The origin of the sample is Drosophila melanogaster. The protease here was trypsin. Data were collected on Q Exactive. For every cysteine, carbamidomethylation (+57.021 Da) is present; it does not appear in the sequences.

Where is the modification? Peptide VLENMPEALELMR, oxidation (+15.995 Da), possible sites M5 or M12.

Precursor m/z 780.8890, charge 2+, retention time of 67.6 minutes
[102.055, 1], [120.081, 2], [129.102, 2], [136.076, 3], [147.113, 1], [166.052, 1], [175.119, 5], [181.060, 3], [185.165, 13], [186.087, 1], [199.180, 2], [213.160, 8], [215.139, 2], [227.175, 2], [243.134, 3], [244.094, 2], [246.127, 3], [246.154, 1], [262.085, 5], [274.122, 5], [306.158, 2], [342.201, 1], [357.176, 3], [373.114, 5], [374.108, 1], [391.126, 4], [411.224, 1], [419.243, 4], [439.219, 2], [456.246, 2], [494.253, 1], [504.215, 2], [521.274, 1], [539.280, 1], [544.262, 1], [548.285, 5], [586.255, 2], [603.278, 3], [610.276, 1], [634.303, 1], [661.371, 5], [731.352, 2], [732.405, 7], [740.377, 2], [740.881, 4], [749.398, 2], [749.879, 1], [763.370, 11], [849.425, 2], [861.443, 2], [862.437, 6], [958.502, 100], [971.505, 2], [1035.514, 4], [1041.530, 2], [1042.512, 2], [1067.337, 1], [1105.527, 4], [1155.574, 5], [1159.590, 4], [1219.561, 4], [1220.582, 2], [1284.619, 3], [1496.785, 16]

What is seen for y5 at 661.371, y6 at 732.405 and y8 at 958.502 fits M5 and does not fit M12. Localized to M5: VLENM[Oxidation]PEALELMR.

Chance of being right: 99%
Matched peaks: {"y8": 958.502, "a2": 185.165, "b2": 213.160, "y6": 732.405, "y10-CH4SO": 1155.574, "y5": 661.371, "internal-ENM[Oxidation]-H2O": 373.114, "y1": 175.119, "y4": 548.285, "internal-NM[Oxidation]": 262.085, "y9": 1105.527, "y3": 419.243, "internal-ENM[Oxidation]": 391.126, "y11-CH4SO": 1284.619, "internal-LEN": 357.176, "b5": 603.278, "internal-LE": 243.134, "internal-LE-CO": 215.139, "y9-CH4SO": 1041.530, "internal-EN": 244.094, "y7": 861.443, "b4": 456.246, "internal-LENM[Oxidation]": 504.215, "y12^2": 731.352, "y2": 306.158, "b4-NH3": 439.219, "b5-NH3": 586.255, "b5-CH4SO": 539.280, "internal-PEAL": 411.224, "b3": 342.201, "Imm-E": 102.055, "y9-H2O^2": 544.262}